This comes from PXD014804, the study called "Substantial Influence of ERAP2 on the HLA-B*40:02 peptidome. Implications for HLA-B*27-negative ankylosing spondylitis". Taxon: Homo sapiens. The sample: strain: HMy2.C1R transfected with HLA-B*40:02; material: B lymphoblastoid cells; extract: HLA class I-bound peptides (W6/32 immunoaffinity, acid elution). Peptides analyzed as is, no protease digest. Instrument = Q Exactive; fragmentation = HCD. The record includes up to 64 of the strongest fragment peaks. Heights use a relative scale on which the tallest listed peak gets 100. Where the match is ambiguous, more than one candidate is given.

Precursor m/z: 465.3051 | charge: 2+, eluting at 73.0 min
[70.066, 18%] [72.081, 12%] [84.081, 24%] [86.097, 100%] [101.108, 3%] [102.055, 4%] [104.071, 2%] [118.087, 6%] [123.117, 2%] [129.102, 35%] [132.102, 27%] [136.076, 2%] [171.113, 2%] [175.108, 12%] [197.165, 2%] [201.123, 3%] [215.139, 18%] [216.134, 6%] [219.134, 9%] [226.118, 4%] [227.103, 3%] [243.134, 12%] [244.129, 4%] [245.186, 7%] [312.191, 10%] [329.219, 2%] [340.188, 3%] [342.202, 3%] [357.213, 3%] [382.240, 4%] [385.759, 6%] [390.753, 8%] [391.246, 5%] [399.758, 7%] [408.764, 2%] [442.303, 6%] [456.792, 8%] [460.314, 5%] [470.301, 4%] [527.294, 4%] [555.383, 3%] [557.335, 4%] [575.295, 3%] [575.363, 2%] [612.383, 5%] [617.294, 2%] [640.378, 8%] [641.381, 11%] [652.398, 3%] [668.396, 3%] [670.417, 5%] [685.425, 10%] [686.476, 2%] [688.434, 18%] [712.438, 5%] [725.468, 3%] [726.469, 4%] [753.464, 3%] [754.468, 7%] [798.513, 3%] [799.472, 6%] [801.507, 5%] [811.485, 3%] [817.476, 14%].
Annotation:
  84.081 imm(K-NH3)
  86.097 imm(L/I)
  101.108 a1
  132.102 y1
  201.123 internal IS
  216.134 a2
  226.118 b2-H2O
  227.103 b2-NH3
  244.129 b2
  245.186 y2
  329.219 a3
  340.188 b3-NH3
  342.202 internal DLI
  357.213 b3
  390.753 b7-H2O++
  391.246 b7-NH3++
  399.758 b7++
  442.303 y4-H2O
  456.792 precursor-NH3++
  460.314 y4
  470.301 b4
  555.383 y5-H2O
  557.335 b5
  668.396 b6-NH3
  685.425 b6
  686.476 y6
  798.513 b7
  801.507 y7
Suggested sequence: KDLISKLL (highly likely, 90%); alternatively KDLLSKLL (less likely, 10%)
Leucine and isoleucine cannot be told apart here.
Modifications: none | Molecular formula: C43H80N10O12 | Precursor error: -0.1 ppm | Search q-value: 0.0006 | Measured neutral mass: 928.596 Da